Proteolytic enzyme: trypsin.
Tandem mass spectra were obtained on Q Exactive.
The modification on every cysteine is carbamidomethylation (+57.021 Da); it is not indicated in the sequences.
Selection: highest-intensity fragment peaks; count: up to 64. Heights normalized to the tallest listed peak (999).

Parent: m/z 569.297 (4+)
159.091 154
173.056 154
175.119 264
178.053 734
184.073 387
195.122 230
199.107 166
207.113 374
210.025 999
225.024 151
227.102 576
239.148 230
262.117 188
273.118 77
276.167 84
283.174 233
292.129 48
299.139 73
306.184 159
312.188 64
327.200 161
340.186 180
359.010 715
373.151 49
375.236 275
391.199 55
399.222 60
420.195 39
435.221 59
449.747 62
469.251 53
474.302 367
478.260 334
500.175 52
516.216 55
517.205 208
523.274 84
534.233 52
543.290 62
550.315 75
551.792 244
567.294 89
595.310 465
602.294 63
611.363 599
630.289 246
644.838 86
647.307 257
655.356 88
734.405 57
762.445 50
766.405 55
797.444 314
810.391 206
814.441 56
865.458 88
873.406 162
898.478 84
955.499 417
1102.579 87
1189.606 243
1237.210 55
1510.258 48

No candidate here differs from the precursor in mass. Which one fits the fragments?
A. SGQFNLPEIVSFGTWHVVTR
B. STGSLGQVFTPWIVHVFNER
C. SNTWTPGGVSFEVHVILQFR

Candidate A: SGQFNLPEIVSFGTWHVVTR. Matched b and y ions: 24 for A, 1 for B and 1 for C.

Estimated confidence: almost certain, 99%
Identified fragments:
159.091  immonium W
175.119  y1+
199.107  int(PE-CO)
227.102  int(PE)
262.117  int(FN)
273.118  b3+
276.167  y2+
292.129  int(SFG)
306.184  y5++
340.186  int(LPE)
375.236  y3+
391.199  int(VSFG)
399.222  y6++
420.195  b4+
449.747  y7++
469.251  y8-H2O++
474.302  y4+
478.260  y8++
516.216  b5-H2O+
517.205  b5-NH3+
534.233  b5+
543.290  y14+++
551.792  y9++
595.310  y10++
611.363  y5+
630.289  b6-NH3+
644.838  y11++
647.307  b6+
797.444  y6+
814.441  y14++
873.406  b8+
898.478  y7+
955.499  y8+
1102.579  y9+
1189.606  y10+